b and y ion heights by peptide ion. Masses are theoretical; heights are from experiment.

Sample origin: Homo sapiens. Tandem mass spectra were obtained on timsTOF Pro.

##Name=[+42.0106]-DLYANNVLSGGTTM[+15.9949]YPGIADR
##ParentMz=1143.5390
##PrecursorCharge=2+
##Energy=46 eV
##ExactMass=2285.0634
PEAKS
290.146 [1000] y2
361.183 [368] y3
505.229 [339] b4
628.341 [425] y6
791.405 [483] y7

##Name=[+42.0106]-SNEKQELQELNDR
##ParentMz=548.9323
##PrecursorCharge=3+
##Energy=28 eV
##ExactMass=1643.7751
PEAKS
387.691 [1000] y6^2+
404.189 [443] y3
517.273 [543] y4
646.315 [543] y5
758.332 [758] b6
758.374 [497] y12^2+
774.374 [846] y6
887.458 [584] y7

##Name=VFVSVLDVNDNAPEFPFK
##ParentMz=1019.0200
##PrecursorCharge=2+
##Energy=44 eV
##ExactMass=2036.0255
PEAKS
391.234 [963] y3
433.245 [741] b4
532.313 [843] b5
538.302 [83] y4
760.424 [796] b7
764.398 [981] y6
859.492 [879] b8
949.478 [407] y8
1064.505 [806] y9
1178.548 [574] y10
1273.642 [1000] b12
1277.616 [806] y11
1392.643 [602] y12

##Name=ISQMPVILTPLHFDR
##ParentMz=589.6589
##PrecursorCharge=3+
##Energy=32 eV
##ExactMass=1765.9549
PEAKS
392.709 [737] y6^2+
437.214 [679] y3
460.222 [1000] b4
574.273 [328] y4
687.357 [248] y5
784.410 [701] y6
885.458 [489] y7
998.542 [555] y8
1111.626 [401] y9